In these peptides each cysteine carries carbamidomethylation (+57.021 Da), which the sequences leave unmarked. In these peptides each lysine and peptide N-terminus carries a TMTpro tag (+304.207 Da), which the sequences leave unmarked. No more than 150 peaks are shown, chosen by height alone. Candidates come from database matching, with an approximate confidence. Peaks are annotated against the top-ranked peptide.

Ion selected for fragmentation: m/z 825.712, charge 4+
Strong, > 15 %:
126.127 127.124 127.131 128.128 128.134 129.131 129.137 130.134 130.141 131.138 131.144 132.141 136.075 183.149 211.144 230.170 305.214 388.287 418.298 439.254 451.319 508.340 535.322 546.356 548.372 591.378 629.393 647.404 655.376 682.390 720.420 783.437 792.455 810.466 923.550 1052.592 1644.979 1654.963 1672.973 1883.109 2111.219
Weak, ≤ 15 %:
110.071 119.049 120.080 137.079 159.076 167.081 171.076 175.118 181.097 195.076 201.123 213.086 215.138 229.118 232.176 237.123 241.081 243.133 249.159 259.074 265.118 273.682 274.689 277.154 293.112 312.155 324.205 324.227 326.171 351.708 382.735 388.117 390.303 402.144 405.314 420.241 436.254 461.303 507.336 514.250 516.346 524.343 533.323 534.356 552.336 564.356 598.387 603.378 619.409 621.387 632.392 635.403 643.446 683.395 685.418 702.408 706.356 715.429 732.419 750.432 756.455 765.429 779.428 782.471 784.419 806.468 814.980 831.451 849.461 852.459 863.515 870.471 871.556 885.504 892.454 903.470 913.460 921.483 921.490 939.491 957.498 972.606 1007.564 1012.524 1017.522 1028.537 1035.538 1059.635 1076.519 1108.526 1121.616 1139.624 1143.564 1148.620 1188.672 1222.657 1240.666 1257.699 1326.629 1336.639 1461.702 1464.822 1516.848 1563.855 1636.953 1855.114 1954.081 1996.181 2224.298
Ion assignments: 451.32 is y1, 508.34 is y2, 655.38 is y3, 784.42 is y4, 913.46 is y5, 1076.52 is y6, 418.30 is b1, 546.36 is b2, 647.40 is b3, 810.47 is b4, 923.55 is b5, 1052.59 is b6, 1139.62 is b7, 1240.67 is b8, 1672.97 is b9, 1883.11 is b11, 1996.18 is b12, 2111.22 is b13, 2224.30 is b14, 591.38 is y3-64, 720.42 is y4-64, 849.46 is y5-64, 1012.52 is y6-64, 1563.86 is y11-64, 629.39 is b3-18, 792.46 is b4-18, 1121.62 is b7-18, 1222.66 is b8-18, 1654.96 is b9-18, 390.30 is a1, 619.41 is a3, 782.47 is a4, 1644.98 is a9, 1855.11 is a11, 183.15 is int(PI-28), 201.12 is int(ID-28), 211.14 is int(PI), 215.14 is int(LE-28), 229.12 is int(ID), 237.12 is int(TY-28), 243.13 is int(LE), 249.16 is int(YL-28), 265.12 is int(TY), 277.15 is int(YL), 293.11 is int(YE), 324.23 is int(PII), 439.25 is int(PIID), 516.35 is int(TK-18), 534.36 is int(TK), 552.34 is int(PIIDL), 603.38 is int(STK-18), 621.39 is int(STK), 643.45 is int(KPI), 750.43 is int(ESTK), 136.08 is immonium Y, 305.21 is whole tag, 126.13 is tag reporter, 127.12 is tag reporter, 127.13 is tag reporter, 128.13 is tag reporter, 128.13 is tag reporter, 129.13 is tag reporter, 129.14 is tag reporter, 130.13 is tag reporter, 130.14 is tag reporter, 131.14 is tag reporter, 131.14 is tag reporter, 132.14 is tag reporter, 137.08 is immonium Y isotope
Leading candidate: IQTYLESTKPIIDLYEEM[Oxidation]GK
Estimated probability: 99%
Modifications: oxidation on M18
Calculated mass: 3298.8192 Da
Intensity explained: 75%
Bonds covered: 18 of 19
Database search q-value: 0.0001
Source protein: UMP-CMP kinase (Cmpk1, Q9DBP5)
Stretches of unproven order: P10-I11
Probable second peptide in the scan: DIVM[Oxidation]PTYDLTDSVLETMGR, 3+, precursor 826.08. Ions: 175.12 is y1, 533.32 is b2, 632.39 is b3, 706.36 is y6, 779.43 is b4, 892.45 is y8, 1108.53 is y10, 1336.64 is y12

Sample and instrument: Source species: Mus musculus. Sample details: material: chondrocytes; extract: total protein (unenriched); fraction: 10. Peptides were generated by digestion with trypsin. Acquisition instrument: Orbitrap Fusion Lumos.